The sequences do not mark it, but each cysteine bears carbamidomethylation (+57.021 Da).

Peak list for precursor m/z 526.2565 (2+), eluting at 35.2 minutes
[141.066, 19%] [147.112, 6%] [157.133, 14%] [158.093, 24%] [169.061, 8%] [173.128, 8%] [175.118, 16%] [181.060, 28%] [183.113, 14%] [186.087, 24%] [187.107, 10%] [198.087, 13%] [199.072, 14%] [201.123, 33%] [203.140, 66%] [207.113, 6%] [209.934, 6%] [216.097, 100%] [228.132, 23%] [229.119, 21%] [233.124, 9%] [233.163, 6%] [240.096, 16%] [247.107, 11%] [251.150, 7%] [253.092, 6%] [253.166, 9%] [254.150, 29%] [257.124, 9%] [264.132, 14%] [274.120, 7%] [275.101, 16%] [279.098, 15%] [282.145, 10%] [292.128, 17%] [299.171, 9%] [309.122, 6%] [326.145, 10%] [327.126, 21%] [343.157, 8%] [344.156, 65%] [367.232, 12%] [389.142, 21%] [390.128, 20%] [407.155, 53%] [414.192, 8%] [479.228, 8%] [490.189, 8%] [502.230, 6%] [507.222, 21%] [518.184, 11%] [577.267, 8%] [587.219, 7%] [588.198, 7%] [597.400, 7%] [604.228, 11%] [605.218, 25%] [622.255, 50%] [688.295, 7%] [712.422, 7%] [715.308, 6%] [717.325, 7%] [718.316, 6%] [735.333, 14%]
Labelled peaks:
198.087  b2-H2O
199.072  b2-NH3
203.140  y2
216.097  b2
299.171  y3-H2O
326.145  b3-H2O
327.126  b3-NH3
344.156  b3
407.155  internal-QYD
479.228  a4
490.189  b4-NH3
507.222  b4
604.228  b5-H2O
605.218  b5-NH3
622.255  b5
717.325  b6-H2O
718.316  b6-NH3
735.333  b6
Candidates, best first:
  SQQYDLNAL (prob. 0.99)
Modified residues: none
Monoisotopic mass: 1050.4982 Da
Error: +0.2 ppm
Share of listed intensity explained: 46%
Bonds covered: 6 of 8
Observed mass: 1050.498 Da
Termini: one end was not made by the enzyme

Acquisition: Derived from Homo sapiens. The study compares the proteome of whole ejaculate with the proteomes of seminal plasma and spermatozoa separated from the same ejaculate. The aim is to judge whether ejaculate can serve as a simple specimen for protein markers of male fertility. Semen came from three healthy normozoospermic fertile donors; each fraction was measured by label-free shotgun proteomics with technical replicate injections. Sample details: material: seminal plasma; clinical group: healthy normozoospermic fertile. enzyme=trypsin. The data come from Q Exactive HF.